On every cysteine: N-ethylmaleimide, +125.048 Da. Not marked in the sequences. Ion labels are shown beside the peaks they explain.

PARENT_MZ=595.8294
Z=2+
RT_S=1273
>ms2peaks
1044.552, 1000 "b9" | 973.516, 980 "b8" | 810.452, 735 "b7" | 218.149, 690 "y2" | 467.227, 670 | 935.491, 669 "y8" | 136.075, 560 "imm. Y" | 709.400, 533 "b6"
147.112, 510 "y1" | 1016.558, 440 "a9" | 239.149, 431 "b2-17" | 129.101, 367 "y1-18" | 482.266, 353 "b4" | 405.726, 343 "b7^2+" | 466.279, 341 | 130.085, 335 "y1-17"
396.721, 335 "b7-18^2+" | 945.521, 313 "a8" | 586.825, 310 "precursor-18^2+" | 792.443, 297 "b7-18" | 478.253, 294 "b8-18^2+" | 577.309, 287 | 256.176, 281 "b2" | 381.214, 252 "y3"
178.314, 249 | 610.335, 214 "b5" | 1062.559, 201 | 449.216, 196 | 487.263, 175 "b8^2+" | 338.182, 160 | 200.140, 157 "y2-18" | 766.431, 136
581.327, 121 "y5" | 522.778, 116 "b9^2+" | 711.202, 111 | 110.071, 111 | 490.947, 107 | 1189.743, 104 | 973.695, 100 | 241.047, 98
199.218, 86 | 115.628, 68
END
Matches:
1) VRPEQVTYAK (99%)
Modified residues: none | Mass error: -1.1 ppm | Share of listed intensity explained: 78% | Bond coverage: 7 of 9 | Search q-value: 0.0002 | Stretches of unproven order: V1-R2, P3-E4

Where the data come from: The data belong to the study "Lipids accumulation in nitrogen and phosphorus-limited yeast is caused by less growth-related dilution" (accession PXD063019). The study covers Yarrowia lipolytica and Rhodotorula toruloides. Sample conditions: strain: IFO0880; material: cells; method: label-free data-dependent acquisition, Orbitrap Fusion Lumos. Protein digestion was performed with trypsin. For these spectra the fragmentation method was HCD.